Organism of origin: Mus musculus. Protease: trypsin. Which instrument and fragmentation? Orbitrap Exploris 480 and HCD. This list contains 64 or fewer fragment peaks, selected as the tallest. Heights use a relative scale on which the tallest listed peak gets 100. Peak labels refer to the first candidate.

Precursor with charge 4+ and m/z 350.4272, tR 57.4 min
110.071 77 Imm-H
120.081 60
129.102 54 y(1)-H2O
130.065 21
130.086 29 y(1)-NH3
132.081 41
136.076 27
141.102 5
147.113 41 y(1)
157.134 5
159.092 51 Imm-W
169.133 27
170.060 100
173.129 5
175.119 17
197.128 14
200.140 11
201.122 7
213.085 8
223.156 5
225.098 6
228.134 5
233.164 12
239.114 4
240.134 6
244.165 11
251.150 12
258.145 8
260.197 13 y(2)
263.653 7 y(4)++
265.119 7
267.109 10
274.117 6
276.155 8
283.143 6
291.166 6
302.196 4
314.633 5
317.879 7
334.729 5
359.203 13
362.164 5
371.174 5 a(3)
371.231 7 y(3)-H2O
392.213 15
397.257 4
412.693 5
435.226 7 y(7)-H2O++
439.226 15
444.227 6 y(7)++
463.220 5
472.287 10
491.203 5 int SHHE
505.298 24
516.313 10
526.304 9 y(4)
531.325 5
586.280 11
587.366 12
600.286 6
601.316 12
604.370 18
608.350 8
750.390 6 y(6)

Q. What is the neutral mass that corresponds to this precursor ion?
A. 1397.680 Da, i.e. (m/z − 1.00728) × 4.

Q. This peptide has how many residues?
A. 11 residues.

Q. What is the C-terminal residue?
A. Lysine (K)

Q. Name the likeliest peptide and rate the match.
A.
1. WPDLHSHHELK	99%

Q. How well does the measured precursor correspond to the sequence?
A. Computed m/z 350.4283, giving -3.1 ppm error.

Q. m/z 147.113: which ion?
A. The peak at m/z 147.113 is y(1): the last residue (K), charge 1+.